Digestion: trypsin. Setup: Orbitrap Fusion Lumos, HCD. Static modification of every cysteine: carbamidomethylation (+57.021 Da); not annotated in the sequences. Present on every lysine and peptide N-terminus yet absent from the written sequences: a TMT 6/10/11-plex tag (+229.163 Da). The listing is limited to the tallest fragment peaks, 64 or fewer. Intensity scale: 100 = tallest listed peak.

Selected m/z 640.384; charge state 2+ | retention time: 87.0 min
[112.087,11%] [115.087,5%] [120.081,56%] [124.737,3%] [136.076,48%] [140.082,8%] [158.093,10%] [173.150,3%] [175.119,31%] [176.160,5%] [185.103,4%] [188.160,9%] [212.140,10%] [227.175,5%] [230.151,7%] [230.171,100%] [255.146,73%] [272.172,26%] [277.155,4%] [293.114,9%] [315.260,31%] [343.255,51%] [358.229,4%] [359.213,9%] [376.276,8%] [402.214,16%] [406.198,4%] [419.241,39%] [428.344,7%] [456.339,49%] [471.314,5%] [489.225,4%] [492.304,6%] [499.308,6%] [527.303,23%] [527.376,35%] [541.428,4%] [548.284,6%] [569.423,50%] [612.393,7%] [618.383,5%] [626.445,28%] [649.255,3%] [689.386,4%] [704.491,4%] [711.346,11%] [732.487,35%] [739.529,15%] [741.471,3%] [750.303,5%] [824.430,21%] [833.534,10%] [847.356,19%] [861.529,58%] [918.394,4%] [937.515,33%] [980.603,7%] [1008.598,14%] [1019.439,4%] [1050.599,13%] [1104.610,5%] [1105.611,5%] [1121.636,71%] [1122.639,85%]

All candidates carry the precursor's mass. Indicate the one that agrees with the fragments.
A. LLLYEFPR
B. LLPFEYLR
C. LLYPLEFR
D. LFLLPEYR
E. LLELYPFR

Chosen: A (LLLYEFPR). b and y ion matches: 13 for A, 6 for B, 6 for C, 4 for D and 8 for E.

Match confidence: very strong, 99%
Peak assignments:
* 175.119 = y1
* 272.172 = y2
* 419.241 = y3
* 548.284 = y4
* 711.346 = y5
* 824.430 = y6
* 937.515 = y7
* 343.255 = b1
* 456.339 = b2
* 569.423 = b3
* 732.487 = b4
* 861.529 = b5
* 1008.598 = b6
* 158.093 = y1-17
* 255.146 = y2-17
* 402.214 = y3-17
* 315.260 = a1
* 428.344 = a2
* 541.428 = a3
* 704.491 = a4
* 833.534 = a5
* 980.603 = a6
* 227.175 = int LL
* 277.155 = int LY
* 293.114 = int YE
* 406.198 = int LYE
* 112.087 = immonium R-17
* 120.081 = immonium F
* 136.076 = immonium Y
* 230.171 = whole tag